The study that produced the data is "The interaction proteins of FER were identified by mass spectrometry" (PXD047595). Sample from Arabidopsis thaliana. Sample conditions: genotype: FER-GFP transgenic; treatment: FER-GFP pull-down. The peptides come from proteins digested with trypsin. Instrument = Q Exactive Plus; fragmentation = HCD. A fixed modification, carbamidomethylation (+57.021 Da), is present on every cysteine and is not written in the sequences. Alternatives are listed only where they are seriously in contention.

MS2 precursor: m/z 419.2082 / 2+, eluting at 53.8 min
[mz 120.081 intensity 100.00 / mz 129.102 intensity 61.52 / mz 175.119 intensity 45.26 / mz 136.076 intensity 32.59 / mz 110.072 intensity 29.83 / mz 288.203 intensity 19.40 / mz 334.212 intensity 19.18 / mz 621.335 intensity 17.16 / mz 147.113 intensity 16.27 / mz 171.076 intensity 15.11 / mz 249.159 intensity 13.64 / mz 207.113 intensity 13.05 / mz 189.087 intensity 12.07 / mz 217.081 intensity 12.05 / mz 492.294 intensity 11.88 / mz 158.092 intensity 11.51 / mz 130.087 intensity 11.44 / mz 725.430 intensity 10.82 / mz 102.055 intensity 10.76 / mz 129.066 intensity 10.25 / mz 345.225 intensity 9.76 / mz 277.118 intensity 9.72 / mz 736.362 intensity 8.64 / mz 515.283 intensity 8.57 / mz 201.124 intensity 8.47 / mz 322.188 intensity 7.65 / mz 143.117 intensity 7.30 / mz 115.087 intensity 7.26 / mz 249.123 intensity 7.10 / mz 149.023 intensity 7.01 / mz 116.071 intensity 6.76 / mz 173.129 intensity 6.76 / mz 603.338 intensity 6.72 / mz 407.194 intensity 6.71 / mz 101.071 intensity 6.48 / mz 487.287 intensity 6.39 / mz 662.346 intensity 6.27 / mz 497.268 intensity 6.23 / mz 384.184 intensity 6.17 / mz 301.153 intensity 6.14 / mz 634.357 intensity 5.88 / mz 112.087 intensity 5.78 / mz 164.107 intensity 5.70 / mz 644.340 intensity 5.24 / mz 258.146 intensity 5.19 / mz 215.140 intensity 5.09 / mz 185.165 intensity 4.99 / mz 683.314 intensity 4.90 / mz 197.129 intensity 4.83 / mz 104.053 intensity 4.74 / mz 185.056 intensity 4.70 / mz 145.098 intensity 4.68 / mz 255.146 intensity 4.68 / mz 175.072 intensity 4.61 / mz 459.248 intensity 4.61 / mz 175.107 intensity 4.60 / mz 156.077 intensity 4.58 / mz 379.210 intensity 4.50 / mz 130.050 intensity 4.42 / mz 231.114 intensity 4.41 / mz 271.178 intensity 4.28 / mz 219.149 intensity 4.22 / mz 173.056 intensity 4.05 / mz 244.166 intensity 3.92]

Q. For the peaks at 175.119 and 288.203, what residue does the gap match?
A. Gap 113.084: leucine or isoleucine (L/I), residue mass 113.084.

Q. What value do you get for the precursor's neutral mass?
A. The calculation (m/z − 1.00728) × 2 returns 836.402 Da.

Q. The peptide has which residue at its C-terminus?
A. Arginine (R).

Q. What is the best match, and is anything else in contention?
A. TDGFELR (90%)

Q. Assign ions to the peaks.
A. y1 +R (175.119), y2 +L (288.203), y5 +GFE (621.335), y6 +D (736.362), b2 +TD (217.081), y1-NH3 (158.092), y2-NH3 (271.178), a2 (189.087), immonium E (102.055), immonium R-NH3 (112.087), immonium F (120.081)

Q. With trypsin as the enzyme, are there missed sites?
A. None were missed.

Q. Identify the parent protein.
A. Root phototropism protein 3 (RPT3, Q9FMF5), residues 36 to 42 (shared; other genes: 3).

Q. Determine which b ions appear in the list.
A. b2.

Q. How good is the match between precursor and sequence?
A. m/z (calc) = 419.2087; error = -1.2 ppm.